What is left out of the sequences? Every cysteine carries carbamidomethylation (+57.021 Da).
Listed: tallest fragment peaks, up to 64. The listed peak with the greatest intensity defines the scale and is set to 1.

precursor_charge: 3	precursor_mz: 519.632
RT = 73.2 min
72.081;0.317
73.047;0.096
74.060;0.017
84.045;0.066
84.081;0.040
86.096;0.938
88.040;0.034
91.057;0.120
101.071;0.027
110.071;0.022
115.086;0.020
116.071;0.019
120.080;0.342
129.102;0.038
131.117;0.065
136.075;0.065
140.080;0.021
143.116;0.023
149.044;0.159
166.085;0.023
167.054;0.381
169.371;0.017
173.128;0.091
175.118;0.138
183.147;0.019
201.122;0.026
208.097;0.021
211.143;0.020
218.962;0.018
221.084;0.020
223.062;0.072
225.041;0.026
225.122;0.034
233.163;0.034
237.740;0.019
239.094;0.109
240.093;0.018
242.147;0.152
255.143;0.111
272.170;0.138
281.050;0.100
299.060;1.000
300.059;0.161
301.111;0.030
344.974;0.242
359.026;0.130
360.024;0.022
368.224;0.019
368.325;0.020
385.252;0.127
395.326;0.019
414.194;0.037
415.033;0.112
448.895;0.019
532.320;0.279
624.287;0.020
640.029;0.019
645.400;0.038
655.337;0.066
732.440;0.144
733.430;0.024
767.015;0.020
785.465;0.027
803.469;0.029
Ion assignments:
y1 175.118
y2 272.170
y3 385.252
y4 532.320
y5 645.400
y6 732.440
y7 803.469
b2 242.147
b6 655.337
y2-NH3 255.143
y3-NH3 368.224
y7-H2O 785.465
b2-NH3 225.122
int. SL-CO 173.128
int. LP-CO 183.147
int. SL 201.122
int. LP 211.143
int. QGD 301.111
int. LQGD 414.194
imm. V 72.081
imm. Q-NH3 84.045
imm. L/I 86.096
imm. D 88.040
imm. Q 101.071
imm. F 120.080
Ranking:
1) LQLQGDVASLFLPR | 0.99
Formula: C71H117N19O20; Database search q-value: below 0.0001; From protein: Exocyst subunit Exo70 family protein (PHATRDRAFT_47327, B7G2Z1)

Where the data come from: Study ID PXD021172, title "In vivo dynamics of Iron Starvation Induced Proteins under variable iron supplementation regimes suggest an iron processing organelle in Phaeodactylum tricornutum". The sample originates from Phaeodactylum tricornutum. Conditions of this sample: material: cells. Digested with trypsin. Note that the instrument was Q Exactive Plus.